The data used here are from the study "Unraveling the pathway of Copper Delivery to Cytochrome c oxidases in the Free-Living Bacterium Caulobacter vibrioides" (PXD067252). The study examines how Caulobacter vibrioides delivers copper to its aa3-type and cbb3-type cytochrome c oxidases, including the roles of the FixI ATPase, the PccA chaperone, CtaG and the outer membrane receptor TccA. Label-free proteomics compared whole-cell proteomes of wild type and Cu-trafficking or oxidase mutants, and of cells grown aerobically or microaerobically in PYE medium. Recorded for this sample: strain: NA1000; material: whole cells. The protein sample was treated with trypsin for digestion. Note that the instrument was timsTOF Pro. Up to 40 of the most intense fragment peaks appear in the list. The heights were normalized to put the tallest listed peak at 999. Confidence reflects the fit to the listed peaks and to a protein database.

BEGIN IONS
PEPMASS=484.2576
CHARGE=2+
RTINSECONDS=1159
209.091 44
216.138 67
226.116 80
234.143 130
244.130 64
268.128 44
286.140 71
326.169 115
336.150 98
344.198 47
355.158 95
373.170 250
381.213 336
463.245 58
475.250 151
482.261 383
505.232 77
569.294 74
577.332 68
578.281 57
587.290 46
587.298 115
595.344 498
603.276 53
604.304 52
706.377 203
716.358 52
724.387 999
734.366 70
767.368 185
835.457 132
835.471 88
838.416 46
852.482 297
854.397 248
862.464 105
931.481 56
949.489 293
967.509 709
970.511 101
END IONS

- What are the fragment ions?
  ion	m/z
y2	234.143
y3	381.213
y4	482.261
y5	595.344
y6	724.387
y7	852.482
b2	244.130
b3	373.170
b5	587.298
b6	734.366
y5-H2O	577.332
y6-H2O	706.377
y7-NH3	835.457
b2-H2O	226.116
b3-H2O	355.158
b5-H2O	569.294
b6-H2O	716.358
a2	216.138
precursor-H2O²⁺	475.250
precursor	967.509

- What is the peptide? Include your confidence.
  {"DKEITFSK": "99%"}
Another precursor seems to contribute: LSYVDQSR (2+), giving b5 578.281, y5 604.304, y6 767.368, y7 854.397